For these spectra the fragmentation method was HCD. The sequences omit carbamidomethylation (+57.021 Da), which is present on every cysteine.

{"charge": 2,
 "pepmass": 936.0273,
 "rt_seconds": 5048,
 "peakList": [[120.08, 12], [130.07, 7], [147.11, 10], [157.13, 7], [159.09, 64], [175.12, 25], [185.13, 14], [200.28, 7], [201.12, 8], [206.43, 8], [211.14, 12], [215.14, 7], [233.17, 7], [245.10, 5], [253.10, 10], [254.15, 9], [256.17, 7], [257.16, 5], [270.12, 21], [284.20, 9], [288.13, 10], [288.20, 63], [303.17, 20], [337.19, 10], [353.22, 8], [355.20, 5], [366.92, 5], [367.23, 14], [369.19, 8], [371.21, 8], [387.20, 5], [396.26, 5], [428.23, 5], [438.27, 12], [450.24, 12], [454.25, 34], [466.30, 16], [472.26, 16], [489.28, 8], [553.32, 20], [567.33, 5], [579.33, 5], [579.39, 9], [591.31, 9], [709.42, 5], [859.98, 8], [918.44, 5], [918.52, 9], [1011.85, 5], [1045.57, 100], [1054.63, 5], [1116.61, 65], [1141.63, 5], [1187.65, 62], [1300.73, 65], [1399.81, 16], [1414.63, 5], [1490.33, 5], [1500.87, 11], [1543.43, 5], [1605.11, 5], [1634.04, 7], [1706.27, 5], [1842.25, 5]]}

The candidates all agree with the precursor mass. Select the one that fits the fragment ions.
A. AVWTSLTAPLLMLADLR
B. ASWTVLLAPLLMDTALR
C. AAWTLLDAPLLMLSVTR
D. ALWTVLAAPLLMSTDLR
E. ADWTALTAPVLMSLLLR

Final answer: D, ALWTVLAAPLLMSTDLR. Matched b and y ions stand at 2 for A, 2 for B, 1 for C, 10 for D and 2 for E.

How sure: firm
Identified fragments: 157.13 -> a2+, 159.09 -> immonium W, 175.12 -> y1+, 185.13 -> b2+, 201.12 -> internal TV, 211.14 -> internal PL, 256.17 -> internal LAA, 270.12 -> internal WT-H2O, 284.20 -> internal VLA, 288.13 -> internal WT, 288.20 -> y2+, 353.22 -> internal LAAP, 369.19 -> internal WTV-H2O, 371.21 -> b3+, 387.20 -> internal WTV, 454.25 -> b4-H2O+, 472.26 -> b4+, 553.32 -> b5-H2O+, 591.31 -> y5+, 1045.57 -> y9+, 1116.61 -> y10+, 1187.65 -> y11+, 1300.73 -> y12+